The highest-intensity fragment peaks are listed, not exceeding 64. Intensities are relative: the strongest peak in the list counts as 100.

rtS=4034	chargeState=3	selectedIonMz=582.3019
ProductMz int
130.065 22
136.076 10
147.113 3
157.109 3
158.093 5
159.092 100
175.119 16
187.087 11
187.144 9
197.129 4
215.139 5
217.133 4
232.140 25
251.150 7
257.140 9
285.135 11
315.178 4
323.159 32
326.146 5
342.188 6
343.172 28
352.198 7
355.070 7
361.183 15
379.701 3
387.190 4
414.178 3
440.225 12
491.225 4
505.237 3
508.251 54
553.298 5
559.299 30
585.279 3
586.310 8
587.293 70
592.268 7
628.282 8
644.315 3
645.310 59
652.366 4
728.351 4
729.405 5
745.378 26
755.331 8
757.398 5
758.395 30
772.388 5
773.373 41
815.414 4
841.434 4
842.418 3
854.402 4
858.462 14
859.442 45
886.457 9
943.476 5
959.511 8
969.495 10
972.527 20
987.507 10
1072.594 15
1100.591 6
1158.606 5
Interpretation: RGQ[+0.9840]PFWLTLHFEGR (confidence 99%)
Calculated monoisotopic mass: 1743.8845 Da
Bond coverage: 11 of 13
Protein: Protein-glutamine gamma-glutamyltransferase 2 (TGM2, P21980)
Location: 35-48
Annotation: y1-H2O (157.11), y1-NH3 (158.09), W immonium (159.09), y1 (175.12), LT-CO internal (187.14), LT-H2O internal (197.13), LT internal (215.14), y2 (232.14), LH internal (251.15), HF-CO internal (257.14), HF internal (285.14), a3 (315.18), y5 2+ (323.16), b3-NH3 (326.15), b3 (343.17), TLH internal (352.20), y3 (361.18), y6 2+ (379.70), b6 2+ (387.19), HFE internal (414.18), b4 (440.23), y4-NH3 (491.23), y4 (508.25), a5 (559.30), b5 (587.29), y5-NH3 (628.28), y5 (645.31), a6 (745.38), y6 (758.40), b6 (773.37), y7-H2O (841.43), y7-NH3 (842.42), a7 (858.46), y7 (859.44), b7 (886.46), a8 (959.51), b8-H2O (969.50), y8 (972.53), b8 (987.51), a9 (1072.59), b9 (1100.59), y9 (1158.61)

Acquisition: Species sampled: Homo sapiens. Digest: trypsin. Fragmented using HCD.